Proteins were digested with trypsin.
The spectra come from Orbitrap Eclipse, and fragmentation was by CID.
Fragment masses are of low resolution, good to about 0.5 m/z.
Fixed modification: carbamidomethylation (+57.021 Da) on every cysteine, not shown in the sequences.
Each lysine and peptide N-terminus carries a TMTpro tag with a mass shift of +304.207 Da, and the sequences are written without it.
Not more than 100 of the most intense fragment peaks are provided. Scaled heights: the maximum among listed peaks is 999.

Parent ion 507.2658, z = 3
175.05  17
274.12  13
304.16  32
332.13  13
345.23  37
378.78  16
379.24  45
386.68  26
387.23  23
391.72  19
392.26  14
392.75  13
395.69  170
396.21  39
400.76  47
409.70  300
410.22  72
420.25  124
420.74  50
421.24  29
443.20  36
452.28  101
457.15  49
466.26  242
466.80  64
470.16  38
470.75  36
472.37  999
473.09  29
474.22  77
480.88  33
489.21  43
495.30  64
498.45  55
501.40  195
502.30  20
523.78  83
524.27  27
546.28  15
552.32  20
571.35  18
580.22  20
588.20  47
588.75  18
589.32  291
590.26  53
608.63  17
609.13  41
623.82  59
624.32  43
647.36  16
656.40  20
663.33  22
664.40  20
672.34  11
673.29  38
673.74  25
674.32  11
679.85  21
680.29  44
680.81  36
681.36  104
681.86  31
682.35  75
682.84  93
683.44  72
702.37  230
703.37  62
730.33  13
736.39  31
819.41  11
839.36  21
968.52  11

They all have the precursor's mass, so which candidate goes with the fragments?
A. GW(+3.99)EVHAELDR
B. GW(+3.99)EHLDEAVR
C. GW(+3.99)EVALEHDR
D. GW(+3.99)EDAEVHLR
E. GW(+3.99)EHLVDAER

Select B (GW(+3.99)EHLDEAVR). The number of matched b and y ions is 8 for A, 18 for B, 8 for C, 9 for D and 14 for E.

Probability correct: 90%
Identified fragments:
345.23 y3
474.22 y4
589.32 y5
702.37 y6
839.36 y7
420.25 y7²⁺
968.52 y8
552.32 b2
681.36 b3
409.70 b4²⁺
466.26 b5²⁺
523.78 b6²⁺
623.82 b8²⁺
673.29 b9²⁺
663.33 b3-H2O
501.40 precursor-H2O³⁺
590.26 y5 M+1
703.37 y6 M+1